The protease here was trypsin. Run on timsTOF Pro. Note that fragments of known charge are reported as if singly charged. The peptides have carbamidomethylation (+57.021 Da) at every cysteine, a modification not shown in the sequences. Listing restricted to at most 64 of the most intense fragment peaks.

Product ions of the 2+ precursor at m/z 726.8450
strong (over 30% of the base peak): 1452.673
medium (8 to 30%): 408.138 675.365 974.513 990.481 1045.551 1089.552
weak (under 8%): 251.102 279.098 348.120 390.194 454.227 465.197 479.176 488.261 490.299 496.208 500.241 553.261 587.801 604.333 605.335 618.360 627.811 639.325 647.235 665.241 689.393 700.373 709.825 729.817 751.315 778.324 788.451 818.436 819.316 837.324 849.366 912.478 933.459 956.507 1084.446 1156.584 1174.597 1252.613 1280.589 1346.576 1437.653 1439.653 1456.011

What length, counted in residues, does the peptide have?
Length: 13 residues.

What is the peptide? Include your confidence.
DYEAEGIAK[hydroxyisobutyryl]DGAK
Reliability: 0.90

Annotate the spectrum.
y_4 = 390.194; y_5 = 604.333; y_6 = 675.365; y_7 = 788.451; y_9 = 974.513; y_10 = 1045.551; y_11 = 1174.597; y_11++ = 587.801; b_2 = 279.098; b_3 = 408.138; b_4 = 479.176; b_6 = 665.241; b_7 = 778.324; b_8 = 849.366; y_9-H2O = 956.507; y_11-H2O = 1156.584; b_6-H2O = 647.235; a_2 = 251.102

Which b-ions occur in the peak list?
b2, b3, b4, b6, b7 and b8.

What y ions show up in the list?
y4, y5, y6, y7, y9, y10 and y11.